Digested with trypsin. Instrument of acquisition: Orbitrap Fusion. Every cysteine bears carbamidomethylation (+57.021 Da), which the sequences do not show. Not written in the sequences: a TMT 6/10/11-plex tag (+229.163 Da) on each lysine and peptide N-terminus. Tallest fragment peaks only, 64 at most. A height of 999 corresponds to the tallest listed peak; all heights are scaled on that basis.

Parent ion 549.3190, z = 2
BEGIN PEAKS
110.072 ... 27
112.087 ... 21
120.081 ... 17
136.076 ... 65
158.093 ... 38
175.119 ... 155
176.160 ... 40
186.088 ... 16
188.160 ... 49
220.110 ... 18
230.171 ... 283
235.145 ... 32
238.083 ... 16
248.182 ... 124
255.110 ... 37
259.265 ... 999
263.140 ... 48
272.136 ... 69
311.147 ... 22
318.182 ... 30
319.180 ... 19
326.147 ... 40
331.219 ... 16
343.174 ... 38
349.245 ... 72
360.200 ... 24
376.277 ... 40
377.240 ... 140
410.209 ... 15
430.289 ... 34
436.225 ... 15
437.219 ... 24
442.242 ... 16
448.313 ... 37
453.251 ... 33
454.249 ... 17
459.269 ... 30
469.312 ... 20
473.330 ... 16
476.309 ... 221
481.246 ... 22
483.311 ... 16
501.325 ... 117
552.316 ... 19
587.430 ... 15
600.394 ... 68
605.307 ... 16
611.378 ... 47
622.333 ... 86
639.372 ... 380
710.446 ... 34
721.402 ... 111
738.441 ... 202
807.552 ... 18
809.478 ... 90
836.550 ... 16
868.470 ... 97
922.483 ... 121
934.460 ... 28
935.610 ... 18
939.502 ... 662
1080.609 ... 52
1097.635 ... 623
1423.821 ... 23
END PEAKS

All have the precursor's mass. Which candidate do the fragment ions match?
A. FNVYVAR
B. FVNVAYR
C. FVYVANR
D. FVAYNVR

C, that is, FVYVANR. Matched b and y ion counts: 3 for A, 5 for B, 10 for C and 5 for D.

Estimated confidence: 0.99
Labelled peaks: 112.09 -> immonium R-NH3, 120.08 -> immonium F, 136.08 -> immonium Y, 158.09 -> y1-NH3, 175.12 -> y1, 230.17 -> whole tag, 272.14 -> y2-NH3, 343.17 -> y3-NH3, 349.25 -> a1, 360.20 -> y3, 377.24 -> b1, 442.24 -> y4-NH3, 448.31 -> a2, 459.27 -> y4, 476.31 -> b2, 605.31 -> y5-NH3, 611.38 -> a3, 622.33 -> y5, 639.37 -> b3, 710.45 -> a4, 721.40 -> y6, 738.44 -> b4, 809.48 -> b5, 1097.64 -> parent